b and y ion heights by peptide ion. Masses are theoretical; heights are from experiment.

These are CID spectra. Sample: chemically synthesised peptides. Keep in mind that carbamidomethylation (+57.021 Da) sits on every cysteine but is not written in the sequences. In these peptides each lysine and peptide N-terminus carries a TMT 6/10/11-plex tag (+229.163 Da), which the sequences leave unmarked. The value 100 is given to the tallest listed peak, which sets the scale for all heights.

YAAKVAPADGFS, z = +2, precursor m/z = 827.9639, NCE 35
393.234 -> I=3 = b1
464.271 -> I=2 = b2
496.204 -> I=10 = y5
531.839 -> I=23 = b6++
535.308 -> I=2 = b3
580.366 -> I=2 = b7++
593.257 -> I=12 = y6
615.884 -> I=6 = b8++
664.294 -> I=4 = y7
673.398 -> I=100 = b9++
701.908 -> I=14 = b10++
775.443 -> I=23 = b11++
892.566 -> I=6 = b4
991.634 -> I=12 = b5
1062.671 -> I=25 = b6
1120.620 -> I=2 = y9
1191.657 -> I=2 = y10
1262.694 -> I=3 = y11

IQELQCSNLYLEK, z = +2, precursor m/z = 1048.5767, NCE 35
343.254 -> I=15 = b1
376.276 -> I=67 = y1
471.313 -> I=36 = b2
505.318 -> I=50 = y2
600.355 -> I=100 = b3
618.402 -> I=62 = y3
713.440 -> I=47 = b4
748.903 -> I=3 = y10++
781.466 -> I=60 = y4
813.424 -> I=28 = y11++
841.498 -> I=79 = b5
877.453 -> I=5 = y12++
894.550 -> I=32 = y5
1001.529 -> I=75 = b6
1008.593 -> I=37 = y6
1088.561 -> I=14 = b7
1095.625 -> I=67 = y7
1202.604 -> I=37 = b8
1255.655 -> I=76 = y8
1315.688 -> I=67 = b9
1383.714 -> I=56 = y9
1478.751 -> I=60 = b10
1496.798 -> I=33 = y10
1591.835 -> I=19 = b11
1625.841 -> I=26 = y11
1720.878 -> I=41 = b12
1753.899 -> I=23 = y12

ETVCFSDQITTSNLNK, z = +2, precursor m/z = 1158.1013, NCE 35
359.213 -> I=7 = b1
376.276 -> I=9 = y1
460.260 -> I=13 = b2
490.319 -> I=13 = y2
559.329 -> I=17 = b3
560.332 -> I=4 = y8++
603.403 -> I=9 = y3
717.446 -> I=14 = y4
719.360 -> I=20 = b4
804.478 -> I=23 = y5
866.428 -> I=17 = b5
905.525 -> I=24 = y6
953.460 -> I=12 = b6
1006.573 -> I=60 = y7
1068.487 -> I=100 = b7
1119.657 -> I=19 = y8
1196.546 -> I=31 = b8
1247.716 -> I=52 = y9
1309.630 -> I=31 = b9
1362.743 -> I=11 = y10
1410.677 -> I=9 = b10
1449.775 -> I=21 = y11
1511.725 -> I=4 = b11
1596.843 -> I=12 = y12
1598.757 -> I=3 = b12
1712.800 -> I=6 = b13
1756.874 -> I=14 = y13
1825.884 -> I=5 = b14
1855.942 -> I=5 = y14
1939.927 -> I=6 = b15
1956.990 -> I=6 = y15

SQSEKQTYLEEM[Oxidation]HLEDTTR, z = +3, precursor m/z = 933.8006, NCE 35
377.214 -> I=40 = y3
573.830 -> I=20 = b6++
621.284 -> I=20 = y5
624.353 -> I=20 = b7++
705.885 -> I=60 = b8++
762.427 -> I=40 = b9++
826.948 -> I=40 = b10++
827.375 -> I=80 = y13++
871.427 -> I=60 = y7
891.404 -> I=80 = y14++
1033.517 -> I=20 = b13++
1090.059 -> I=20 = b14++
1147.505 -> I=20 = y9
1154.580 -> I=20 = b15++
1212.094 -> I=100 = b16++
1313.141 -> I=20 = b18++

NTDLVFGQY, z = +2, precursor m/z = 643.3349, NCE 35
310.140 -> I=3 = y2
367.161 -> I=7 = y3
514.230 -> I=38 = y4
560.288 -> I=2 = b3
613.298 -> I=6 = y5
673.372 -> I=9 = b4
772.440 -> I=100 = b5
919.509 -> I=27 = b6
976.530 -> I=6 = b7
1104.589 -> I=3 = b8